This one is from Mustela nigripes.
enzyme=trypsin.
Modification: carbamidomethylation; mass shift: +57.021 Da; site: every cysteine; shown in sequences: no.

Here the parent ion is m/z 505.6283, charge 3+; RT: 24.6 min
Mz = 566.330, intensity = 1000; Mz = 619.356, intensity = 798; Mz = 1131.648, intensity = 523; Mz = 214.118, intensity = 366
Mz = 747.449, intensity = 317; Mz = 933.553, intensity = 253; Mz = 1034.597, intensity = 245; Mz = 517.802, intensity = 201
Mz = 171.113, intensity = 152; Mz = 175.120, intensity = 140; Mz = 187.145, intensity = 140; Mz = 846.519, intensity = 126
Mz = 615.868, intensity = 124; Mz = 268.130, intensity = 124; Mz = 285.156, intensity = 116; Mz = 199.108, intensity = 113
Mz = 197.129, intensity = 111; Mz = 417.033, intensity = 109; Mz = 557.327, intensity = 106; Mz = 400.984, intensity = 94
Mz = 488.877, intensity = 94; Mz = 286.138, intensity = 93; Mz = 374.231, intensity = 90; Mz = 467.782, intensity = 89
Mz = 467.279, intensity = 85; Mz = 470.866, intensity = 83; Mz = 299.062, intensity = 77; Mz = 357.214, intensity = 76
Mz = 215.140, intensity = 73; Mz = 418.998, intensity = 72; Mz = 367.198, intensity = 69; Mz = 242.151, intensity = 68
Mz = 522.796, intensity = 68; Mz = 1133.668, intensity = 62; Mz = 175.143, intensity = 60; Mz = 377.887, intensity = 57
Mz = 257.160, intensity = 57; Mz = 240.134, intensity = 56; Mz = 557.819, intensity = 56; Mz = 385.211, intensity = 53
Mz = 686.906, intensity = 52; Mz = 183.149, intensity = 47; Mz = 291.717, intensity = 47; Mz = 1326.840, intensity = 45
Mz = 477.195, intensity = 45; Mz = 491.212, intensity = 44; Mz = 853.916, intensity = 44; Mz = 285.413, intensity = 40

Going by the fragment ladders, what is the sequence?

Precursor m/z = 505.6283, charge = 3+, neutral mass = 1513.863 Da.

y ladder, starting at 19.018 for water plus a proton, read from the C-terminus:
y1 175.120: +156.102 = R
y 619.356: +444.236 = an open gap
y 747.449: +128.093 = K
y 846.519: +99.070 = V
y 933.553: +87.034 = S
y 1034.597: +101.044 = T
y 1131.648: +97.051 = P
Step from the final y ion to the whole peptide (MH+): 383.22 = an open gap

b series (read from the N-terminus; start 1.007, a proton):
b 214.118: +213.111 = a gap that could be G + R, or N + V
b 285.156: +71.038 = A

Joining the ladders at b 285.156 and y 1131.648: 99.07 = V

That gives <213.111>AVPTSVK<444.236>R; these steps do not settle the rest.

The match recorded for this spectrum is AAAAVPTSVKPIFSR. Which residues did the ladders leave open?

- AAA: calculated 213.111, observed 213.111
- PIFS: calculated 444.237, observed 444.236
The whole peptide comes to 1513.862 Da, against 1513.863 measured.

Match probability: 99%
Matched peaks: int. AV at 171.113 | y1+ at 175.120 | int. VP at 197.129 | int. PT at 199.108 | b3+ at 214.118 | int. AAV at 242.151 | a4+ at 257.160 | int. PTS-H2O at 268.130 | b4+ at 285.156 | int. PTS at 286.138 | y6++ at 374.231 | y8++ at 467.279 | y8++ 13C at 467.782 | y9++ at 517.802 | y10-H2O++ at 557.327 | y10-NH3++ at 557.819 | y10++ at 566.330 | y11++ at 615.868 | y5+ at 619.356 | y13++ at 686.906 | y6+ at 747.449 | y7+ at 846.519 | y8+ at 933.553 | y9+ at 1034.597 | y10+ at 1131.648